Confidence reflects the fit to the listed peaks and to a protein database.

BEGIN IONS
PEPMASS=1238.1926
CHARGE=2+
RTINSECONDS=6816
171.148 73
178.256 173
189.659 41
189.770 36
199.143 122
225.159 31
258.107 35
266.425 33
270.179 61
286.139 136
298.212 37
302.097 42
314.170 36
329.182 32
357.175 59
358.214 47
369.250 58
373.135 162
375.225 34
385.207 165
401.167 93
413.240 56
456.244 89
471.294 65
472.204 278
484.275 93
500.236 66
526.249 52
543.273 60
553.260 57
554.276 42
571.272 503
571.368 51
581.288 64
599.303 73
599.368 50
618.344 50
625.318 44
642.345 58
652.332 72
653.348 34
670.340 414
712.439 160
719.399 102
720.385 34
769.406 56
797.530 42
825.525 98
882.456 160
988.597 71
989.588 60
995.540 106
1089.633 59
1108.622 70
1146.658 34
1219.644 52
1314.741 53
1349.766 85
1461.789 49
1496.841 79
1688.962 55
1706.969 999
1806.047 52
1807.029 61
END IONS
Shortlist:
1) VVVDADAVPLFIQLLYTGSVEVK, 99%
Modifications: none
Monoisotopic mass: 2474.3672 Da
Precursor error: +1.4 ppm
Share of listed intensity explained: 63%
Measured neutral mass: 2474.371 Da
Stretches of unproven order: P9-L10, I12-Q13, G18-V20, E21-K23
Peak annotations: y3 +EVK at 375.225, y6 +GSV at 618.344, y7 +T at 719.399, y8 +Y at 882.456, y9 +L at 995.540, y10 +L at 1108.622, y12 +IQ at 1349.766, y13 +F at 1496.841, y15 +PL at 1706.969, y16 +V at 1806.047, b2 +VV at 199.143, b3 +V at 298.212, b4 +D at 413.240, b5 +A at 484.275, b6 +D at 599.303, b7 +A at 670.340, b8 +V at 769.406, y11-NH3 at 1219.644, y15-H2O at 1688.962, b6-H2O at 581.288, b7-H2O at 652.332, a2 at 171.148, a7 at 642.345, int. ADA at 258.107, int. VDA at 286.139, int. DAD at 302.097, int. VVD at 314.170, int. ADAV at 357.175, int. PLF at 358.214, int. DADA at 373.135, int. VVDA at 385.207, int. VDAD at 401.167, int. PLFI at 471.294, int. PLFIQL at 712.439

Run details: Proteins were proteolysed with trypsin. Fragmentation: HCD.